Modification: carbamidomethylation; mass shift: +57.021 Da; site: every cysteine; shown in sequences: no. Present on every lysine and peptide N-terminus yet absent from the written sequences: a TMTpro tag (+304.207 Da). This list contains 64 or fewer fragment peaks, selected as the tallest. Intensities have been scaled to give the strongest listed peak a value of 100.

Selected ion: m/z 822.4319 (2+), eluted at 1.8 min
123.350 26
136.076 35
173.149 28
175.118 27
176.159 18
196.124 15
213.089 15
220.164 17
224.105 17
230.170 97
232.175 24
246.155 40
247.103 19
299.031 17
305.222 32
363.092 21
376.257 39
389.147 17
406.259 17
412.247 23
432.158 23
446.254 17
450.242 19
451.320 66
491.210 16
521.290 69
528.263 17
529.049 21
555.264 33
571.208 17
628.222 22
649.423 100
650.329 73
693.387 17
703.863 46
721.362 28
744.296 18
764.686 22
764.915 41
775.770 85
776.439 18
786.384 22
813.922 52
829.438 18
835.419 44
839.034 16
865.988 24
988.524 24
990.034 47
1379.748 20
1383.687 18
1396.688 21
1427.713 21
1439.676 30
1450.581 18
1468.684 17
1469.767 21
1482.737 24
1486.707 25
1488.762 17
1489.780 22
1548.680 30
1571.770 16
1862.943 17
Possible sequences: {"TDEANCPTK": "99%"}
Elemental formula: C56[13C]14H116N14[15N]4O24S
Share of listed intensity explained: 24%
Backbone bonds with an ion: 7 of 8
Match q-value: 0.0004
From protein: Basement membrane-specific heparan sulfate proteoglycan core protein (HSPG2, P98160)
Neutral mass: 1642.849 Da
Residues whose order the peaks leave open: P7-T8
Assigned peaks:
406.259 b1
451.320 y1
521.290 b2
649.423 y3
650.329 b3
721.362 b4
813.922 precursor-NH3++
835.419 b5

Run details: The material is from Homo sapiens. Experimental condition: run type: fraction series; material: spinal cord tissue; extract: high-pH reversed-phase peptide fraction; fraction: 54. Digest: trypsin. Data were collected with HCD fragmentation on Orbitrap Astral.